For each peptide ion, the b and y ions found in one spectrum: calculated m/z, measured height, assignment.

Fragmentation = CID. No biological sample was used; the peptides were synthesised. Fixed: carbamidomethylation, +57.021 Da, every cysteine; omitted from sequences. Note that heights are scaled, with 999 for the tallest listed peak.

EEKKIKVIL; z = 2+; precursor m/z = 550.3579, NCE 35
#1 236.678 | 1 <y4(2+)>
#2 245.186 | 233 <y2>
#3 258.145 | 20 <b4(2+)>
#4 259.092 | 24 <b2>
#5 293.220 | 1 <y5(2+)>
#6 344.254 | 24 <y3>
#7 357.268 | 16 <y6(2+)>
#8 378.734 | 7 <b6(2+)>
#9 387.187 | 15 <b3>
#10 421.315 | 584 <y7(2+)>
#11 428.269 | 20 <b7(2+)>
#12 472.349 | 192 <y4>
#13 484.811 | 999 <b8(2+)>
#14 485.837 | 371 <y8(2+)>
#15 515.282 | 45 <b4>
#16 585.433 | 158 <y5>
#17 628.366 | 54 <b5>
#18 713.528 | 228 <y6>
#19 756.461 | 60 <b6>
#20 841.623 | 95 <y7>
#21 855.530 | 162 <b7>
#22 968.614 | 24 <b8>
#23 970.666 | 5 <y8>

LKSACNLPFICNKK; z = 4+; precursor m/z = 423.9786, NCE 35
#1 121.597 | 1 <b2(2+)>
#2 130.422 | 4 <y3(3+)>
#3 138.108 | 1 <y2(2+)>
#4 147.113 | 6 <y1>
#5 195.129 | 1 <y3(2+)>
#6 221.460 | 6 <y5(3+)>
#7 242.186 | 13 <b2>
#8 270.483 | 3 <y6(3+)>
#9 275.144 | 6 <y4(2+)>
#10 275.208 | 6 <y2>
#11 280.647 | 34 <b5(2+)>
#12 302.834 | 89 <y7(3+)>
#13 329.218 | 34 <b3>
#14 331.686 | 13 <y5(2+)>
#15 337.668 | 39 <b6(2+)>
#16 340.528 | 7 <y8(3+)>
#17 378.543 | 4 <y9(3+)>
#18 389.251 | 11 <y3>
#19 394.210 | 159 <b7(2+)>
#20 400.255 | 9 <b4>
#21 405.221 | 45 <y6(2+)>
#22 431.886 | 14 <y10(3+)>
#23 442.737 | 3 <b8(2+)>
#24 453.747 | 999 <y7(2+)>
#25 484.576 | 50 <y12(3+)>
#26 510.289 | 85 <y8(2+)>
#27 516.267 | 13 <b13(3+)>
#28 516.271 | 13 <b9(2+)>
#29 527.274 | 160 <y13(3+)>
#30 549.281 | 37 <y4>
#31 560.286 | 17 <b5>
#32 567.310 | 160 <y9(2+)>
#33 647.326 | 26 <y10(2+)>
#34 662.365 | 26 <y5>
#35 674.329 | 118 <b6>
#36 682.844 | 3 <y11(2+)>
#37 709.850 | 1 <b12(2+)>
#38 726.360 | 6 <y12(2+)>
#39 787.413 | 15 <b7>
#40 790.408 | 1 <y13(2+)>
#41 809.434 | 7 <y6>
#42 906.487 | 5 <y7>
#43 1031.534 | 1 <b9>

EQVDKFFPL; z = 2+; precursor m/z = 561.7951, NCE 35
#1 229.155 | 999 <y2>
#2 258.108 | 30 <b2>
#3 326.197 | 3 <y5(2+)>
#4 357.177 | 19 <b3>
#5 374.187 | 9 <b6(2+)>
#6 376.223 | 91 <y3>
#7 433.245 | 24 <y7(2+)>
#8 447.721 | 19 <b7(2+)>
#9 472.204 | 12 <b4>
#10 496.248 | 220 <b8(2+)>
#11 497.274 | 54 <y8(2+)>
#12 523.292 | 33 <y4>
#13 600.299 | 11 <b5>
#14 651.386 | 49 <y5>
#15 747.367 | 25 <b6>
#16 766.413 | 136 <y6>
#17 865.482 | 123 <y7>
#18 894.436 | 318 <b7>
#19 991.488 | 23 <b8>
#20 993.540 | 2 <y8>

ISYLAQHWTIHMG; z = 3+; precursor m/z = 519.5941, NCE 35
#1 172.573 | 1 <y3(2+)>
#2 201.123 | 76 <b2>
#3 207.080 | 10 <y2>
#4 229.115 | 4 <y4(2+)>
#5 279.639 | 1 <y5(2+)>
#6 344.139 | 18 <y3>
#7 364.187 | 26 <b3>
#8 372.679 | 7 <y6(2+)>
#9 407.216 | 57 <b7(2+)>
#10 441.208 | 32 <y7(2+)>
#11 457.223 | 15 <y4>
#12 477.271 | 25 <b4>
#13 500.256 | 4 <b8(2+)>
#14 505.237 | 34 <y8(2+)>
#15 540.756 | 195 <y9(2+)>
#16 548.308 | 8 <b5>
#17 550.780 | 3 <b9(2+)>
#18 558.270 | 25 <y5>
#19 597.298 | 250 <y10(2+)>
#20 607.322 | 3 <b10(2+)>
#21 676.366 | 79 <b6>
#22 678.830 | 796 <y11(2+)>
#23 722.346 | 999 <y12(2+)>
#24 741.372 | 1 <b12(2+)>
#25 744.350 | 21 <y6>
#26 813.425 | 13 <b7>
#27 881.409 | 9 <y7>
#28 999.505 | 1 <b8>
#29 1009.467 | 1 <y8>
#30 1080.504 | 1 <y9>
#31 1100.552 | 4 <b9>
#32 1213.636 | 1 <b10>

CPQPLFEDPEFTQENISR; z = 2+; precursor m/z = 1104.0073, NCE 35
#1 375.235 | 6 <y3>
#2 386.149 | 77 <b3>
#3 483.202 | 4 <b4>
#4 489.278 | 41 <y4>
#5 562.273 | 2 <y9(2+)>
#6 596.286 | 44 <b5>
#7 610.799 | 6 <y10(2+)>
#8 618.321 | 38 <y5>
#9 732.834 | 5 <y12(2+)>
#10 743.354 | 64 <b6>
#11 746.379 | 55 <y6>
#12 806.368 | 11 <y13(2+)>
#13 847.427 | 115 <y7>
#14 862.910 | 8 <y14(2+)>
#15 872.397 | 67 <b7>
#16 911.436 | 140 <y15(2+)>
#17 975.466 | 105 <y16(2+)>
#18 987.424 | 394 <b8>
#19 994.495 | 92 <y8>
#20 1023.992 | 17 <y17(2+)>
#21 1084.477 | 2 <b9>
#22 1123.538 | 16 <y9>
#23 1213.519 | 27 <b10>
#24 1220.591 | 999 <y10>
#25 1335.618 | 302 <y11>
#26 1360.588 | 32 <b11>
#27 1461.635 | 15 <b12>
#28 1464.660 | 263 <y12>
#29 1589.694 | 11 <b13>
#30 1611.729 | 210 <y13>
#31 1718.737 | 17 <b14>
#32 1724.813 | 21 <y14>
#33 1821.865 | 372 <y15>
#34 1832.780 | 4 <b15>
#35 1945.864 | 13 <b16>
#36 1949.924 | 11 <y16>

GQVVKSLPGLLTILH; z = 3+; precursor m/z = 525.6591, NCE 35
#1 156.077 | 16 <y1>
#2 186.087 | 127 <b2>
#3 242.150 | 2 <y4(2+)>
#4 269.161 | 46 <y2>
#5 285.156 | 109 <b3>
#6 298.692 | 104 <y5(2+)>
#7 300.179 | 2 <b6(2+)>
#8 355.234 | 36 <y6(2+)>
#9 356.721 | 95 <b7(2+)>
#10 382.245 | 175 <y3>
#11 384.224 | 49 <b4>
#12 405.248 | 38 <b8(2+)>
#13 432.271 | 630 <y8(2+)>
#14 433.758 | 38 <b9(2+)>
#15 483.293 | 683 <y4>
#16 488.813 | 15 <y9(2+)>
#17 490.300 | 400 <b10(2+)>
#18 512.319 | 25 <b5>
#19 532.329 | 7 <y10(2+)>
#20 546.842 | 441 <b11(2+)>
#21 596.377 | 632 <y5>
#22 597.366 | 353 <b12(2+)>
#23 599.351 | 19 <b6>
#24 645.911 | 391 <y12(2+)>
#25 653.908 | 45 <b13(2+)>
#26 695.445 | 999 <y13(2+)>
#27 709.461 | 44 <y6>
#28 710.450 | 68 <b14(2+)>
#29 712.435 | 378 <b7>
#30 766.482 | 79 <y7>
#31 809.488 | 10 <b8>
#32 863.535 | 129 <y8>
#33 866.509 | 60 <b9>
#34 976.619 | 1 <y9>
#35 979.594 | 114 <b10>
#36 1063.651 | 4 <y10>
#37 1092.678 | 1 <b11>

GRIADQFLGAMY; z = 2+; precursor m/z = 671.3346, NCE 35
#1 182.081 | 1 <y1>
#2 214.130 | 6 <b2>
#3 313.122 | 279 <y2>
#4 321.172 | 1 <b6(2+)>
#5 327.214 | 8 <b3>
#6 384.159 | 20 <y3>
#7 398.251 | 34 <b4>
#8 441.180 | 84 <y4>
#9 451.248 | 14 <b8(2+)>
#10 479.759 | 35 <b9(2+)>
#11 513.278 | 85 <b5>
#12 515.277 | 495 <b10(2+)>
#13 554.264 | 90 <y5>
#14 580.798 | 999 <b11(2+)>
#15 641.337 | 87 <b6>
#16 701.333 | 47 <y6>
#17 788.405 | 129 <b7>
#18 829.391 | 37 <y7>
#19 901.489 | 376 <b8>
#20 944.418 | 17 <y8>
#21 958.510 | 77 <b9>
#22 1015.455 | 8 <y9>
#23 1029.548 | 613 <b10>
#24 1128.539 | 7 <y10>
#25 1160.588 | 102 <b11>

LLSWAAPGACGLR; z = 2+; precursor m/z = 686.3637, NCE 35
#1 227.175 | 14 <b2>
#2 288.203 | 7 <y2>
#3 314.207 | 24 <b3>
#4 317.160 | 2 <y6(2+)>
#5 345.224 | 38 <y3>
#6 365.687 | 4 <y7(2+)>
#7 401.205 | 11 <y8(2+)>
#8 500.287 | 26 <b4>
#9 505.255 | 39 <y4>
#10 571.324 | 123 <b5>
#11 573.280 | 136 <y11(2+)>
#12 576.292 | 18 <y5>
#13 629.822 | 18 <y12(2+)>
#14 633.314 | 242 <y6>
#15 642.361 | 331 <b6>
#16 730.366 | 999 <y7>
#17 739.414 | 177 <b7>
#18 796.435 | 15 <b8>
#19 801.404 | 404 <y8>
#20 867.472 | 24 <b9>
#21 872.441 | 233 <y9>
#22 1027.503 | 18 <b10>
#23 1058.520 | 45 <y10>
#24 1084.524 | 4 <b11>
#25 1145.552 | 63 <y11>
#26 1197.609 | 23 <b12>

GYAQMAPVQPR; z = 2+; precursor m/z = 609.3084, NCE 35
#1 175.119 | 4 <y1>
#2 221.092 | 31 <b2>
#3 272.172 | 191 <y2>
#4 292.129 | 51 <b3>
#5 298.679 | 9 <y5(2+)>
#6 334.198 | 1 <y6(2+)>
#7 399.718 | 1 <y7(2+)>
#8 400.230 | 88 <y3>
#9 420.188 | 60 <b4>
#10 463.747 | 99 <y8(2+)>
#11 499.266 | 116 <y9(2+)>
#12 499.299 | 116 <y4>
#13 551.228 | 326 <b5>
#14 580.798 | 5 <y10(2+)>
#15 596.352 | 999 <y5>
#16 622.265 | 411 <b6>
#17 667.389 | 529 <y6>
#18 719.318 | 8 <b7>
#19 798.429 | 273 <y7>
#20 818.387 | 78 <b8>
#21 926.488 | 31 <y8>
#22 946.445 | 247 <b9>
#23 997.525 | 13 <y9>
#24 1043.498 | 6 <b10>